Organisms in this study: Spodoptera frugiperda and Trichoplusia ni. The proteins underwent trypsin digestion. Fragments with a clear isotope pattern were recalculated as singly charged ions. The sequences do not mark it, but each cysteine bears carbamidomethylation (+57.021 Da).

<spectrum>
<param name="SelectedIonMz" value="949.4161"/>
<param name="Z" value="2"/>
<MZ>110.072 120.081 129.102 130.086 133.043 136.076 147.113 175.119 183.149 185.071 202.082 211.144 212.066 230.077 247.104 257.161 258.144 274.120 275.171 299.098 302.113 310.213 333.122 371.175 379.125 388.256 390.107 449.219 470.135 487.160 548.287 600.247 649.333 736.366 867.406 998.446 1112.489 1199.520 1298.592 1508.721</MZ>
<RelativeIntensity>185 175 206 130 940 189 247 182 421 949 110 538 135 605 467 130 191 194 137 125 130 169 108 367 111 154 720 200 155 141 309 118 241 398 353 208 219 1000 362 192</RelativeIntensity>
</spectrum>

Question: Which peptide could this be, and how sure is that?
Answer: DNCPLVSNMMSTCLQK
Confidence: 99%
Other possibilities: none found

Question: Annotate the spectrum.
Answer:
- 1199.52: y10+
- 133.04: imm. C(cam)
- 390.11: b3+
- 230.08: b2+
- 211.14: internal-PL
- 183.15: internal-PL-CO
- 736.37: y6+
- 371.18: internal-CPL
- 1298.59: y11+
- 867.41: y7+
- 548.29: y4+
- 147.11: y1+
- 649.33: y5+
- 1112.49: y9+
- 998.45: y8+
- 129.10: y1-H2O+
- 274.12: internal-CL
- 1508.72: y13+
- 258.14: y2-NH3+
- 310.21: internal-PLV
- 470.14: b4-NH3+
- 388.26: y3+
- 487.16: b4+
- 275.17: y2+
- 212.07: b2-H2O+
- 257.16: y2-H2O+
- 130.09: y1-NH3+
- 600.25: b5+
- 202.08: a2+
- 333.12: internal-SNM

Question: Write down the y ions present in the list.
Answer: y1, y2, y3, y4, y5, y6, y7, y8, y9, y10, y11 and y13.

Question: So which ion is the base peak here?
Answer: The identity of the m/z 1199.520 peak is y10+: the last 10 residues (SNMMSTCLQK), charge 1+.

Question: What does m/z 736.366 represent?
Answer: You are looking at y6+ at m/z 736.366, which corresponds to the last 6 residues (STCLQK), charge 1+.

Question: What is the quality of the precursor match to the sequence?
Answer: Taking 949.4174 as the calculated m/z, the error equals -1.4 ppm.